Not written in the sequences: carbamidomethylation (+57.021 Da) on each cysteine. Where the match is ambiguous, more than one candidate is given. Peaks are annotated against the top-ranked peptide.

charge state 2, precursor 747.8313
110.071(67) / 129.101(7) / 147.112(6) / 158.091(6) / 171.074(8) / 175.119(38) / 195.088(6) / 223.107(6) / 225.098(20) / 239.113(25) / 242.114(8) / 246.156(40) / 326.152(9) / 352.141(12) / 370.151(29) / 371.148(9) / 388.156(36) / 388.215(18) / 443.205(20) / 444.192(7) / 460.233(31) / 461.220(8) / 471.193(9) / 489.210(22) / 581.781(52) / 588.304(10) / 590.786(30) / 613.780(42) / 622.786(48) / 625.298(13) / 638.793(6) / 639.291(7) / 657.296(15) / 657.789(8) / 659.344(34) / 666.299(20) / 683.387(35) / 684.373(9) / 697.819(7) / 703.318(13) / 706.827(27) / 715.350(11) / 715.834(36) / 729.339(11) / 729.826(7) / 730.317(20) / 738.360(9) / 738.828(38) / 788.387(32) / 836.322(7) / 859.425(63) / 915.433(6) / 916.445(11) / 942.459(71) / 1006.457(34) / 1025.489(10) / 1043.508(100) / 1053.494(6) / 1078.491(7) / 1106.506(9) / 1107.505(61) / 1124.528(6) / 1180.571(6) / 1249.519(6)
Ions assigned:
- 175.119: y1 +R
- 246.156: y2 +A
- 588.304: y5 +VNE
- 659.344: y6 +A
- 788.387: y7 +E
- 859.425: y8 +A
- 1006.457: y9 +M(ox)
- 1107.505: y10 +T
- 622.786: y11++ +H
- 666.299: y12++ +S
- 388.156: b3 +YSH
- 489.210: b4 +T
- 836.322: b7 +M(ox)AE
- 1249.519: b11
- 158.091: y1-NH3
- 942.459: y9-CH4SO
- 1043.508: y10-CH4SO
- 1180.571: y11-CH4SO
- 590.786: y11-CH4SO++
- 613.780: y11-H2O++
- 657.296: y12-H2O++
- 657.789: y12-NH3++
- 370.151: b3-H2O
- 471.193: b4-H2O
- 223.107: a2
- 715.834: p-CH4SO++
- 738.828: p-H2O++
- 225.098: int SH
- 239.113: int HT
- 110.071: imm(H)
Call: YSHTM(ox)AEAVNEAR [confident, 99%]
Modifications: oxidation on M5
Precursor error: -5.9 ppm
Matched intensity: 69%
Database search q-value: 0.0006
Species: Bos taurus
Observed mass: 1493.648 Da

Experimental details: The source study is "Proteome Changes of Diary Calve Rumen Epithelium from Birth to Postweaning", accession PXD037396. Source species: Bos taurus. The sample: strain: Holstein; material: rumen epithelium. Proteins were cut into peptides with trypsin. Note that the data were acquired on Q Exactive HF with HCD fragmentation.